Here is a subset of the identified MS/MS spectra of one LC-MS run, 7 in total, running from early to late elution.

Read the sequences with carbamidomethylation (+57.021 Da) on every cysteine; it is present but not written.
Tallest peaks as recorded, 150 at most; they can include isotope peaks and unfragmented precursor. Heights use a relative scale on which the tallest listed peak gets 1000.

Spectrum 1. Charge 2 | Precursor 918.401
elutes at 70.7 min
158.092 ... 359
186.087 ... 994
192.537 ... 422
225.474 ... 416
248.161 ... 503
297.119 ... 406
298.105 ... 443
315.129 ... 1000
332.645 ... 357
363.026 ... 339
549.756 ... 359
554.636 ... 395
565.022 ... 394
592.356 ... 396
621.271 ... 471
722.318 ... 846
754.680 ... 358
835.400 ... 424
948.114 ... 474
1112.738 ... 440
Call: NAEEAGDQWLTEEDTK [probable]
Marked peaks: 248.161: y2, 621.271: y5, 722.318: y6, 835.400: y7, 186.087: b2, 315.129: b3, 297.119: b3-18, 298.105: b3-17, 158.092: a2

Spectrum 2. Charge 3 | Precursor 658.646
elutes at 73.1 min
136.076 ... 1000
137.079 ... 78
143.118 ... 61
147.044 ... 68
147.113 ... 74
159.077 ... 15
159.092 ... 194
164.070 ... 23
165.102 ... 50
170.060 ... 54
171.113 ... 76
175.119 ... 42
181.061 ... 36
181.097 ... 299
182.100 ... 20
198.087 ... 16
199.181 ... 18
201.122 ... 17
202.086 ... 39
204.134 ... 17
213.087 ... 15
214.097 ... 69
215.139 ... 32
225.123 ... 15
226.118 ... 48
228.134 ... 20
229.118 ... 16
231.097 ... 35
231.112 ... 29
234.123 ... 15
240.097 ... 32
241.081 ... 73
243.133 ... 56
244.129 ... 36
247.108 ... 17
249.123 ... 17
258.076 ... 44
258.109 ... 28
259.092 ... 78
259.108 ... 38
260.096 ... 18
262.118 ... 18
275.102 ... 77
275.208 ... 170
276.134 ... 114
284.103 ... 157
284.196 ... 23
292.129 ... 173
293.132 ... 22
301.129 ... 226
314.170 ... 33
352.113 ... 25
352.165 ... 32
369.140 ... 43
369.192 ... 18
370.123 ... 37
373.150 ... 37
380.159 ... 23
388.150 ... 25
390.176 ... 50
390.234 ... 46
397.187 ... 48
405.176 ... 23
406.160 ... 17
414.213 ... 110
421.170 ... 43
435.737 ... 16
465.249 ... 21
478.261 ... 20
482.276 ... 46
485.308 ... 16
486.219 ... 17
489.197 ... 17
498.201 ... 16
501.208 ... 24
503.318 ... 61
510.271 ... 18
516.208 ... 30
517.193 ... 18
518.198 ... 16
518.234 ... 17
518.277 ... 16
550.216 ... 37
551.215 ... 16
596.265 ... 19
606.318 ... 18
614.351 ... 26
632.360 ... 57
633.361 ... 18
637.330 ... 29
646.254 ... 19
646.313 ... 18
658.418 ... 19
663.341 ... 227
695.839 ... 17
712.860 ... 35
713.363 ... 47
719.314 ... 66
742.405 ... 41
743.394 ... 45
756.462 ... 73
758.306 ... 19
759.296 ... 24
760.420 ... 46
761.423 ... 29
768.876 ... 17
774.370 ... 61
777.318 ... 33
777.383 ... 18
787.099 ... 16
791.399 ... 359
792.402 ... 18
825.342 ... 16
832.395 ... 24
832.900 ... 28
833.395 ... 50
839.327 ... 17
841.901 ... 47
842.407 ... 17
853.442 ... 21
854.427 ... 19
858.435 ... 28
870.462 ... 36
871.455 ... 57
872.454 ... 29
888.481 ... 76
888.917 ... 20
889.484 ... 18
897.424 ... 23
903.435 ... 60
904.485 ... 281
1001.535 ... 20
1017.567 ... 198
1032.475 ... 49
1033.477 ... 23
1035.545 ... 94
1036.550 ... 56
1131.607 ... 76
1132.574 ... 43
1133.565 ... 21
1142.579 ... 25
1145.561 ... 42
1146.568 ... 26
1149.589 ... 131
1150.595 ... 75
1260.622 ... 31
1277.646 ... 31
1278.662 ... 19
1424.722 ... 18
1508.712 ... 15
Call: YQEEFQNFQQELDKK [secure]
Marked peaks: 147.113: y1, 275.208: y2, 390.234: y3, 503.318: y4, 632.360: y5, 760.420: y6, 888.481: y7, 1035.545: y8, 518.277: y8^2, 1149.589: y9, 1277.646: y10, 1424.722: y11, 712.860: y11^2, 777.383: y12^2, 841.901: y13^2, 292.129: b2, 421.170: b3, 550.216: b4, 825.342: b6, 485.308: y4-18, 614.351: y5-18, 742.405: y6-18, 743.394: y6-17, 870.462: y7-18, 871.455: y7-17, 435.737: y7-18^2, 1260.622: y10-17, 768.876: y12-17^2, 832.900: y13-18^2, 833.395: y13-17^2, 897.424: y14-17^2, 275.102: b2-17, 388.150: EEF-18 internal, 390.176: FQN internal, 405.176: EFQ internal, 406.160: EEF internal, 486.219: QELD internal, 518.234: QNFQ internal, 136.076: immonium Y, 137.079: immonium Y+i, 293.132: b2+i, 551.215: b4+i, 633.361: y5+i, 713.363: y11^2+i, 761.423: y6+i, 842.407: y13^2+i, 872.454: y7-17+i, 889.484: y7+i, 1036.550: y8+i, 1150.595: y9+i

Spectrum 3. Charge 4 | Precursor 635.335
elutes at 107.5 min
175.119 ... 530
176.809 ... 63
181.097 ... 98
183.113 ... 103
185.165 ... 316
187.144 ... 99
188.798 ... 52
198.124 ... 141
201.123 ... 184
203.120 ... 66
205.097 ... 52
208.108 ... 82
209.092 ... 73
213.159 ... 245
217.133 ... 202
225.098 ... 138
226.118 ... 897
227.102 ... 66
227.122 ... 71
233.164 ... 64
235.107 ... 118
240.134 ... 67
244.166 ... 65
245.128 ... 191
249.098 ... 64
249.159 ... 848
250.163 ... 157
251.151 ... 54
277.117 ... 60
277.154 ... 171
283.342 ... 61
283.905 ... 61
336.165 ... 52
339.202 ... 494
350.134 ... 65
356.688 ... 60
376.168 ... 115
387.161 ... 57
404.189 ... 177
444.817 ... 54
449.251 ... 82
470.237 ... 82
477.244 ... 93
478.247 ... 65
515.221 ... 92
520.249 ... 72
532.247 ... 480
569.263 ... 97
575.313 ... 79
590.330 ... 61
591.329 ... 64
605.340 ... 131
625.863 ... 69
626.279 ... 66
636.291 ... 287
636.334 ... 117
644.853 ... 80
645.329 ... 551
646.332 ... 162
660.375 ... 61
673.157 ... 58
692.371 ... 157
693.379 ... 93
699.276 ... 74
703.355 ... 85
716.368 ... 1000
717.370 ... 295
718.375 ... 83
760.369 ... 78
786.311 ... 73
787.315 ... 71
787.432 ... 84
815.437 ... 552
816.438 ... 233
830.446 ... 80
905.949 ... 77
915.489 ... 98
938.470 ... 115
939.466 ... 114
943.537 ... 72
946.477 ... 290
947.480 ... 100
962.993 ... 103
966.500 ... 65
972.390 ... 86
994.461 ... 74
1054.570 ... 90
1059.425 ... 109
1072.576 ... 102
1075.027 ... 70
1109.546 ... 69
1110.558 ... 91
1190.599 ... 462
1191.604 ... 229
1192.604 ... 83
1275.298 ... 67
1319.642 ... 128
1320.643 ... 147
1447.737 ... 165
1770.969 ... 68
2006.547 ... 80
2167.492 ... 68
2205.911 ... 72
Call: IYPQLPEHLKEPFMVALQNDR [secure]
Marked peaks: 175.119: y1, 404.189: y3, 532.247: y4, 645.329: y5, 716.368: y6, 815.437: y7, 946.477: y8, 1190.599: y10, 1319.642: y11, 1447.737: y12, 277.154: b2, 387.161: y3-17, 515.221: y4-17, 249.159: a2, 198.124: PQ-28 internal, 209.092: PE-18 internal, 217.133: PF-28 internal, 226.118: PQ internal, 227.102: PE internal, 245.128: PF internal, 251.151: HL internal, 339.202: PQL internal, 376.168: PFM internal, 477.244: LPEH internal, 605.340: PEHLK internal, 227.122: PQ internal+i, 250.163: a2+i, 646.332: y5+i, 717.370: y6+i, 718.375: y6+2i, 816.438: y7+i, 947.480: y8+i, 1191.604: y10+i, 1192.604: y10+2i, 1320.643: y11+i

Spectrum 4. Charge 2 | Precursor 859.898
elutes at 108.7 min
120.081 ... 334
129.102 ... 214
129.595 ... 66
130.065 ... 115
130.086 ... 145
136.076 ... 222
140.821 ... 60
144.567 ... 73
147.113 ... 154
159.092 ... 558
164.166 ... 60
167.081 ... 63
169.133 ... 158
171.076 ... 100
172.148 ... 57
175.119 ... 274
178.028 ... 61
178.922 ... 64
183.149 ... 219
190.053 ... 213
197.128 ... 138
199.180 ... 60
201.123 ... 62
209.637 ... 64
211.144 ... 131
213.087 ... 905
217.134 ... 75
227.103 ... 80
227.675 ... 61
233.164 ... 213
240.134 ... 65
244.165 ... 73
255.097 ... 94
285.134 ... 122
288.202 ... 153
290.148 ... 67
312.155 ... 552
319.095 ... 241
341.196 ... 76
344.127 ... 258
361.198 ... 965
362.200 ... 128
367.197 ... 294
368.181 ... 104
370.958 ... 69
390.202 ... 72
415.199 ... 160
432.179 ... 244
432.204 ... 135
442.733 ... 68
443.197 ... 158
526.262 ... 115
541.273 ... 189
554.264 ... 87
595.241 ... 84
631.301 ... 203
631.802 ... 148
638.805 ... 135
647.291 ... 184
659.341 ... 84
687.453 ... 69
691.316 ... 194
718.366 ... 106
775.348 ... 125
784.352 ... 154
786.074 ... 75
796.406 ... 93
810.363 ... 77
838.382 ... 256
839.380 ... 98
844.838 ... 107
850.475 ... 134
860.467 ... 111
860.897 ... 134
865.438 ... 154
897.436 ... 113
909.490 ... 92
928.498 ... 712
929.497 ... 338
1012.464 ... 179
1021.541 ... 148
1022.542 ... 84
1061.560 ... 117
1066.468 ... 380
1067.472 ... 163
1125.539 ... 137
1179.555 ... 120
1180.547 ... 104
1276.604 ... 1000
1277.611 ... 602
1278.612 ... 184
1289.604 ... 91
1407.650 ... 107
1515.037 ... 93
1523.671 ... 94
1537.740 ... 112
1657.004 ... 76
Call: VPDMPINNFSQDWR [secure]
Marked peaks: 175.119: y1, 361.198: y2, 691.316: y5, 838.382: y6, 1066.468: y8, 1179.555: y9, 1276.604: y10, 638.805: y10^2, 1407.650: y11, 810.363: y13^2, 197.128: b2, 312.155: b3, 443.197: b4, 169.133: a2, 415.199: a4, 344.127: PDM internal, 554.264: PDMPI internal, 120.081: immonium F, 159.092: immonium W, 362.200: y2+i, 839.380: y6+i, 1067.472: y8+i, 1277.611: y10+i, 1278.612: y10+2i

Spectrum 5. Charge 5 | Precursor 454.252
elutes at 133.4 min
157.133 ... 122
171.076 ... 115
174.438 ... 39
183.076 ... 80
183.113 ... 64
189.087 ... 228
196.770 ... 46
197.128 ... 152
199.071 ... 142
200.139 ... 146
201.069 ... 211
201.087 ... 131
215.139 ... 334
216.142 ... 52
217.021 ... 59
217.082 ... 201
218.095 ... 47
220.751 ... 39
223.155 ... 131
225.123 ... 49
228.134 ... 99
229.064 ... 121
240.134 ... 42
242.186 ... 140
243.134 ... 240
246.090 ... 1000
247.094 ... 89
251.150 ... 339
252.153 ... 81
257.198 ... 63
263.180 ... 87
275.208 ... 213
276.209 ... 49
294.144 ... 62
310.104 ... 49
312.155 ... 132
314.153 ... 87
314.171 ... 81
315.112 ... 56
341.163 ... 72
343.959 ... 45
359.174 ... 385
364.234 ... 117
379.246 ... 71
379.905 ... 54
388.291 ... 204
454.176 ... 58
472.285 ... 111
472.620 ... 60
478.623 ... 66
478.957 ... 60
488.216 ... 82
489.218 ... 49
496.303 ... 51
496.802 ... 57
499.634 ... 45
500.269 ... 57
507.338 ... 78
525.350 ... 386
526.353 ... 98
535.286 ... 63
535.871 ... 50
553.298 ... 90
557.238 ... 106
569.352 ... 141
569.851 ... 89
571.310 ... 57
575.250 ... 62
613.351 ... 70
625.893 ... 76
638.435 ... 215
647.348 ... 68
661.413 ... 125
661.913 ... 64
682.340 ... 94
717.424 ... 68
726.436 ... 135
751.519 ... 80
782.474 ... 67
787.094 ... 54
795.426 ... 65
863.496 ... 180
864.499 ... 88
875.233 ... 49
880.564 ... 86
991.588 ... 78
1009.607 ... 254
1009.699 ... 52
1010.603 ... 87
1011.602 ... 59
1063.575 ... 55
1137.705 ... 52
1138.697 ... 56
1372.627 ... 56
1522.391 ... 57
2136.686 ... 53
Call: MNLESEIEALKEELIHLKK [secure]
Marked peaks: 275.208: y2, 388.291: y3, 525.350: y4, 263.180: y4^2, 638.435: y5, 751.519: y6, 880.564: y7, 1009.607: y8, 1137.705: y9, 569.352: y9^2, 379.905: y9^3, 625.893: y10^2, 661.413: y11^2, 782.474: y13^2, 246.090: b2, 359.174: b3, 488.216: b4, 575.250: b5, 257.198: y2-18, 507.338: y4-18, 991.588: y8-18, 496.303: y8-18^2, 717.424: y12-17^2, 229.064: b2-17, 341.163: b3-18, 557.238: b5-18, 218.095: a2, 183.076: EA-18 internal, 189.087: ES-28 internal, 199.071: ES-18 internal, 200.139: NL-28 internal, 201.087: EA internal, 215.139: LE-28 internal, 217.082: ES internal, 223.155: IH-28 internal, 225.123: LE-18 internal, 228.134: NL internal, 242.186: LK internal, 243.134: LE internal, 251.150: IH internal, 314.171: IEA internal, 364.234: LIH internal, 379.246: HLK internal, 500.269: LKEE internal, 216.142: LE-28 internal+i, 247.094: b2+i, 252.153: IH internal+i, 276.209: y2+i, 489.218: b4+i, 496.802: y8-18^2+i, 526.353: y4+i, 569.851: y9^2+i, 661.913: y11^2+i, 1010.603: y8+i, 1011.602: y8+2i

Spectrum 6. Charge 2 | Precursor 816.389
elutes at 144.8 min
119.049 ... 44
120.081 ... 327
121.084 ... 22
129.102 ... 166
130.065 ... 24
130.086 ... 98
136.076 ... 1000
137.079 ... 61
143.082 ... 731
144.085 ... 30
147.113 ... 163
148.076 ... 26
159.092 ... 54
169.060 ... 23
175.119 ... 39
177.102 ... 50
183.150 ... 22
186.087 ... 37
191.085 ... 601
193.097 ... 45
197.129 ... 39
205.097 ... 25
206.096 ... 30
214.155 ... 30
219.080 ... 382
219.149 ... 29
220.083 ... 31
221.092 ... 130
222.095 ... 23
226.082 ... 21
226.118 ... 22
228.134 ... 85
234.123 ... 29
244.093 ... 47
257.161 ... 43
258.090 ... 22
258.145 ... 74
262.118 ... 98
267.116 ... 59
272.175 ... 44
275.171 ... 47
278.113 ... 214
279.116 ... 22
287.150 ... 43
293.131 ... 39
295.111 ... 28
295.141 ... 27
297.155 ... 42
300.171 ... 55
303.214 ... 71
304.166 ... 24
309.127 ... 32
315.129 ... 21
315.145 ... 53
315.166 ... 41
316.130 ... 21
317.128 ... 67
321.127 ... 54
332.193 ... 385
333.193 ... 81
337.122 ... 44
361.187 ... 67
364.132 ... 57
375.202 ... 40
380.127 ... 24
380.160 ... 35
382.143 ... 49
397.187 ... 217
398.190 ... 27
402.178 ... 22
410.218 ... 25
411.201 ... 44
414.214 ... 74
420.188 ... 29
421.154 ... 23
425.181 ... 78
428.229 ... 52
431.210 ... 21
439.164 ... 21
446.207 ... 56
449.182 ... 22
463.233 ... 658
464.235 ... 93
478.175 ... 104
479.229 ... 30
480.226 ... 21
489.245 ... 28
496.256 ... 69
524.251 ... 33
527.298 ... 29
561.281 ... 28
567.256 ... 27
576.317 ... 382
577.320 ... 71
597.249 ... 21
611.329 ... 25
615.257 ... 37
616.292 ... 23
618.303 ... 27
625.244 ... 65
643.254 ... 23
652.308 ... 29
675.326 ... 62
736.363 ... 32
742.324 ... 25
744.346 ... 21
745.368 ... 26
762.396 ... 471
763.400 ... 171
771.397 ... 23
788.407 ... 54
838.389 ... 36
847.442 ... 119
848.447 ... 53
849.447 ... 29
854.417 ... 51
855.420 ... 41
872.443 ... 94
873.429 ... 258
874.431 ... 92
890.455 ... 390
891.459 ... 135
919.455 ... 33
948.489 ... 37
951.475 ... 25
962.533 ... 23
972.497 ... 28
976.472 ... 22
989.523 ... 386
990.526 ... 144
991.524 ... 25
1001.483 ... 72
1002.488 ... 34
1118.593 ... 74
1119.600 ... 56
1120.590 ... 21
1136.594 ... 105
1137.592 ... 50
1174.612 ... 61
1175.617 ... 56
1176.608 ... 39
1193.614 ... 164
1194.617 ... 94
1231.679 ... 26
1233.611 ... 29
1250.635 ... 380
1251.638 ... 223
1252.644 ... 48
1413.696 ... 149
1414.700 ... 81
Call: SMYGGFVQWIMGQK [secure]
Marked peaks: 147.113: y1, 275.171: y2, 332.193: y3, 463.233: y4, 576.317: y5, 762.396: y6, 890.455: y7, 989.523: y8, 1136.594: y9, 1193.614: y10, 1250.635: y11, 1413.696: y12, 219.080: b2, 382.143: b3, 439.164: b4, 643.254: b6, 742.324: b7, 129.102: y1-18, 130.086: y1-17, 257.161: y2-18, 258.145: y2-17, 315.166: y3-17, 446.207: y4-17, 745.368: y6-17, 873.429: y7-17, 972.497: y8-17, 1233.611: y11-17, 364.132: b3-18, 421.154: b4-18, 478.175: b5-18, 625.244: b6-18, 191.085: a2, 615.257: a6, 177.102: GF-28 internal, 186.087: GQ internal, 193.097: YG-28 internal, 205.097: GF internal, 221.092: YG internal, 228.134: VQ internal, 262.118: GGF internal, 267.116: MY-28 internal, 272.175: WI-28 internal, 278.113: YGG internal, 287.150: QW-28 internal, 295.111: MY internal, 300.171: WI internal, 304.166: GFV internal, 315.145: QW internal, 317.128: MGQ internal, 361.187: GGFV internal, 375.202: FVQ internal, 414.214: VQW internal, 425.181: YGGF internal, 428.229: QWI internal, 431.210: WIM internal, 527.298: VQWI internal, 561.281: FVQW internal, 120.081: immonium F, 136.076: immonium Y, 159.092: immonium W, 121.084: immonium F+i, 137.079: immonium Y+i, 220.083: b2+i, 222.095: YG internal+i, 279.116: YGG internal+i, 333.193: y3+i, 464.235: y4+i, 577.320: y5+i, 763.400: y6+i, 874.431: y7-17+i, 891.459: y7+i, 990.526: y8+i, 991.524: y8+2i, 1137.592: y9+i, 1194.617: y10+i, 1251.638: y11+i, 1252.644: y11+2i, 1414.700: y12+i

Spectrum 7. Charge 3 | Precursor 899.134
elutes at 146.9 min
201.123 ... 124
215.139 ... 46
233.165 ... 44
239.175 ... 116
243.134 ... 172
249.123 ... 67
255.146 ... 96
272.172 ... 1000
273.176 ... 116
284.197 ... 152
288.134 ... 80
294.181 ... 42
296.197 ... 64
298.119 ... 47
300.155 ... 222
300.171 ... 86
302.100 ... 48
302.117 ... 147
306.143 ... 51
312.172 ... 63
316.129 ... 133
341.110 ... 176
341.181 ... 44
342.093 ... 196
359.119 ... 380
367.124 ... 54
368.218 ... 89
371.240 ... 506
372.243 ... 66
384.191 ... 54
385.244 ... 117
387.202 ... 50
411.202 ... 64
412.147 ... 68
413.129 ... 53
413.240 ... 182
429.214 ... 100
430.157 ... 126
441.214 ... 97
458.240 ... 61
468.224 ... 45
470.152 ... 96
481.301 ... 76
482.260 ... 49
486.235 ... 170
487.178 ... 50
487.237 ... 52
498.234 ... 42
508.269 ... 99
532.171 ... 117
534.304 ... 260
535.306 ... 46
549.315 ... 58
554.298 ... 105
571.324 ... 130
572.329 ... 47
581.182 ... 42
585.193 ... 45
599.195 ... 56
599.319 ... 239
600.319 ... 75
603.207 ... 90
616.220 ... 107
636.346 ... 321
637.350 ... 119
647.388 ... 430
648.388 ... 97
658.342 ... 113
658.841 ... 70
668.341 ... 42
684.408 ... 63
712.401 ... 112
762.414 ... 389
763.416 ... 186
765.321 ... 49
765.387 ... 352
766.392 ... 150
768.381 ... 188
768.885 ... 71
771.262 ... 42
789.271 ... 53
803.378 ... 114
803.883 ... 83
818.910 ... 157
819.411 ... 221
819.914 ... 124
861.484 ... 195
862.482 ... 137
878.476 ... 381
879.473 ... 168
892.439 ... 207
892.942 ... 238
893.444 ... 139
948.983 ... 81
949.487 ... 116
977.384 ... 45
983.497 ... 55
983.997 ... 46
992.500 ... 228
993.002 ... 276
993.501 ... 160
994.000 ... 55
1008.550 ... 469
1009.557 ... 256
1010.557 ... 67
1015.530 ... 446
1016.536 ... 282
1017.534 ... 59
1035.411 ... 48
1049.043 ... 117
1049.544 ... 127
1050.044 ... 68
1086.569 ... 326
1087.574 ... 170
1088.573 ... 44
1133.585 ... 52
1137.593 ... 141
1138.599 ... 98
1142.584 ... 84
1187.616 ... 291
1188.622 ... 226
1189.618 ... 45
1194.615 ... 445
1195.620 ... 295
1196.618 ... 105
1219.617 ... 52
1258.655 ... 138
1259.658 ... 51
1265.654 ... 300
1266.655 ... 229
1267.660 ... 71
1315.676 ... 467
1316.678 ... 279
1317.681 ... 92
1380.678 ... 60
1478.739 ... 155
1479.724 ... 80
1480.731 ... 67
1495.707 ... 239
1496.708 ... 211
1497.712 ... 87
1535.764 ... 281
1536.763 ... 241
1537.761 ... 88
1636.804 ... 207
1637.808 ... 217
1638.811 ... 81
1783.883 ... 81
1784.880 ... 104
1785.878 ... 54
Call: IGLEWLSLFTGYGATAHLESGGFIR [secure]
Marked peaks: 549.315: y5, 636.346: y6, 765.387: y7, 878.476: y8, 1015.530: y9, 508.269: y9^2, 1086.569: y10, 1187.616: y11, 1258.655: y12, 1315.676: y13, 658.342: y13^2, 1478.739: y14, 1535.764: y15, 768.381: y15^2, 1636.804: y16, 818.910: y16^2, 1783.883: y17, 892.439: y17^2, 948.983: y18^2, 992.500: y19^2, 1049.043: y20^2, 284.197: b3, 413.240: b4, 599.319: b5, 712.401: b6, 983.497: y19-18^2, 385.244: a4, 571.324: a5, 684.408: a6, 288.134: FTG-18 internal, 300.155: GLE internal, 306.143: FTG internal, 387.202: WLS internal, 411.202: LEW-18 internal, 429.214: LEW internal, 486.235: GLEW internal, 487.237: GLEW internal+i, 572.329: a5+i, 600.319: b5+i, 637.350: y6+i, 658.841: y13^2+i, 766.392: y7+i, 768.885: y15^2+i, 819.411: y16^2+i, 819.914: y16^2+2i, 879.473: y8+i, 892.942: y17^2+i, 893.444: y17^2+2i, 949.487: y18^2+i, 983.997: y19-18^2+i, 993.002: y19^2+i, 993.501: y19^2+2i, 994.000: y19^2+3i, 1016.536: y9+i, 1017.534: y9+2i, 1049.544: y20^2+i, 1050.044: y20^2+2i, 1087.574: y10+i, 1088.573: y10+2i, 1188.622: y11+i, 1189.618: y11+2i, 1259.658: y12+i, 1316.678: y13+i, 1317.681: y13+2i, 1536.763: y15+i, 1537.761: y15+2i, 1637.808: y16+i, 1638.811: y16+2i, 1784.880: y17+i, 1785.878: y17+2i

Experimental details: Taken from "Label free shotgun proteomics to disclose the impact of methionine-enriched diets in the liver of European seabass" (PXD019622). The sample comes from Dicentrarchus labrax. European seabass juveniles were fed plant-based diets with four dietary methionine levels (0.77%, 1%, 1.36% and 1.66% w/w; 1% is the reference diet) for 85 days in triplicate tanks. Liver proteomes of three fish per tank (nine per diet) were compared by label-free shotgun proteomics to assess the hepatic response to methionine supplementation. Liver protein extracted in urea/thiourea/CHAPS, 2-D cleanup, SP3 preparation, Trypsin/LysC digestion; nanoLC on 50 cm C18 EASY-Spray column coupled to Q Exactive, positive DDA top-10 HCD; TOP3 precursor-intensity label-free quantification. Conditions of this sample: material: liver; time: 85 days of feeding. For digestion, trypsin was used. MS/MS acquired on Q Exactive.